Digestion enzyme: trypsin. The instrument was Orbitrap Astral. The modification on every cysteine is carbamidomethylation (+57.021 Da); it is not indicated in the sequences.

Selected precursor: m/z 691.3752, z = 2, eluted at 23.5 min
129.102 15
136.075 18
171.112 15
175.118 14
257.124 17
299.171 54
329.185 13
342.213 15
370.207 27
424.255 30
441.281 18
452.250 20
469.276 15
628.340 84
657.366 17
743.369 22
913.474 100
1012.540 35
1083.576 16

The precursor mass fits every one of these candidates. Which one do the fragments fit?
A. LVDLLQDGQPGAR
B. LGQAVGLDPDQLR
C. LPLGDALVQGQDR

B (LGQAVGLDPDQLR).

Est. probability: 99%
Matched peaks:
ion	m/z
b2	171.112
y1	175.118
internal GQA	257.124
b3	299.171
a4	342.213
b4	370.207
a5	441.281
b5-NH3	452.250
b5	469.276
y5	628.340
y6	743.369
y8	913.474
y9	1012.540
y10	1083.576